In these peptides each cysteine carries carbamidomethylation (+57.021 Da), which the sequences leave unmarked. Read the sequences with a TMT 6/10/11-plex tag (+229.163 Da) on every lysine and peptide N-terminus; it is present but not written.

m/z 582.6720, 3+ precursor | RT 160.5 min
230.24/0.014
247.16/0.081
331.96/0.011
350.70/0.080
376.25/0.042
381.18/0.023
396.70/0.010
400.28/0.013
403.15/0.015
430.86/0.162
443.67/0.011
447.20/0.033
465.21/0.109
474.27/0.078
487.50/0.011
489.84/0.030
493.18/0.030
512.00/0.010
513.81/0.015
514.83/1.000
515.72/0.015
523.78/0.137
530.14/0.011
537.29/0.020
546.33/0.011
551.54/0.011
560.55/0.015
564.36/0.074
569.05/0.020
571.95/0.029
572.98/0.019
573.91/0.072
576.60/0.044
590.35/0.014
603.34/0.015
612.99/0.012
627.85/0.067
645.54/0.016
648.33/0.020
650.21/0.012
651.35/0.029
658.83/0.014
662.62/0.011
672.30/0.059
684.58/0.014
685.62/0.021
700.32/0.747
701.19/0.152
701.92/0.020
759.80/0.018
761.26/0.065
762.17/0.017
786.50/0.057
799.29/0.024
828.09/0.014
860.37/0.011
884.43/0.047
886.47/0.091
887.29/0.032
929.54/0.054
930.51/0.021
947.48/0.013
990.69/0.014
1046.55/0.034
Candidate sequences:
1. EAFAIVSVPLSEVR (0.95)
2. EAFAIVSVPVSEIR (0.05)
More than one sequence is compatible with the scan.
Molecular formula: C77[13C]4H133N18[15N]O23
Matched intensity: 74%
Backbone bonds with an ion: 6 of 13
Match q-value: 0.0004
Measured neutral mass: 1744.994 Da
Assigned peaks (first sequence): 514.83: b8-H2O++ | 700.32: y6+ | 430.86: b6++ | 701.19: y6+ M+1 | 523.78: b8++ | 465.21: b7-H2O++ | 886.47: y8+ | 350.70: y6++ | 474.27: b7++ | 761.26: b5+ | 672.30: b11++ | 786.50: b13++ | 929.54: b7-H2O+ | 1046.55: b8+ | 887.29: y8+ M+1 | 493.18: y9++ | 799.29: y7+ | 930.51: b7-H2O+ M+1 | 762.17: b5+ M+1

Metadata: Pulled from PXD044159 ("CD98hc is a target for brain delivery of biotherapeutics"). organism=Homo sapiens. Proteolytic enzyme: trypsin. MS instrument: Orbitrap Fusion | fragmentation: CID. Fragment masses are of low resolution, good to about 0.5 m/z.